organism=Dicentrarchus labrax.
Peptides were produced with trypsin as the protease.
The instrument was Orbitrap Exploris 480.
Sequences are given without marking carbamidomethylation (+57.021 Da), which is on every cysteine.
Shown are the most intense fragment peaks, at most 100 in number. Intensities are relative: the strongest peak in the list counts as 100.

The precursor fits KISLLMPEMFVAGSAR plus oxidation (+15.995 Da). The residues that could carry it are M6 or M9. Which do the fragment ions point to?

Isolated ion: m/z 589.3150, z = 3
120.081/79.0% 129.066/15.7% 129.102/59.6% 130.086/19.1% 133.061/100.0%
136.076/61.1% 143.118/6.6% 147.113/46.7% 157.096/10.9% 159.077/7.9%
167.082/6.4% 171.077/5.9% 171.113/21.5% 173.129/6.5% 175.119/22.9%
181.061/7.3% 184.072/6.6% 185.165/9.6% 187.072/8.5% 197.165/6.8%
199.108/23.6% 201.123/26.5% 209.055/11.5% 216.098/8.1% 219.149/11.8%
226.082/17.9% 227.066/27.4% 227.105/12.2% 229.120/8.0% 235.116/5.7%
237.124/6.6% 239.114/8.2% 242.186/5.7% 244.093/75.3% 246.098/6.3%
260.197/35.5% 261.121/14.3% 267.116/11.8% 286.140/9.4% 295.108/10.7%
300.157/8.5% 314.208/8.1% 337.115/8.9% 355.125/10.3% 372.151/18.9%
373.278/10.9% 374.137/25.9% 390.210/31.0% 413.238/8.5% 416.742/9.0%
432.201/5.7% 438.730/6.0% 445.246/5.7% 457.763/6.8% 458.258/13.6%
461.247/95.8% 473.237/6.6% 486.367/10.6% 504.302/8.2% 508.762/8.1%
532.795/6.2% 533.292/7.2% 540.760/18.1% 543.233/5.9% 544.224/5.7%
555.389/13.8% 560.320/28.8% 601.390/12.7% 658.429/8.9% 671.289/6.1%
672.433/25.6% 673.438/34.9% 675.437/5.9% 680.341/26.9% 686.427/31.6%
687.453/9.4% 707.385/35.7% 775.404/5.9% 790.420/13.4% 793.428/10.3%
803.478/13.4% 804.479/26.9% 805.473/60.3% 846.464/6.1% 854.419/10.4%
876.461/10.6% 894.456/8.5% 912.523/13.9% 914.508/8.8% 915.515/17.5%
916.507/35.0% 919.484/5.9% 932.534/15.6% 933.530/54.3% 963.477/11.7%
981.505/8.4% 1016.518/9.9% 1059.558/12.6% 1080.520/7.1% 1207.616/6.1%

Assigned site M9: KISLLMPEM(ox)FVAGSAR. M9 fits y10^2 at 540.760, b6 at 686.427 and b8 at 912.523; the alternative, M6, fails to.

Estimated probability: 99%
Assigned peaks:
461.247,y5
120.081,imm. F
707.385,y7
686.427,b6
390.210,y4
560.320,y6
374.137,internal PEM(ox)
175.119,y1
540.760,y10^2
912.523,b8
555.389,b5
790.420,y8-64
1059.558,b9
854.419,y8
1016.518,y10-64
658.429,a6
216.098,internal AGS
508.762,y10-64^2
314.208,internal ISL
1080.520,y10
445.246,internal SLLM
242.186,b2
Probable second peptide in the scan: DQQMADLILK, 2+, precursor 587.81. Ions: y1 147.113, b2 244.093, y2 260.197, b3 372.151, y3 373.278, y4 486.367, y5 601.390, y6 672.433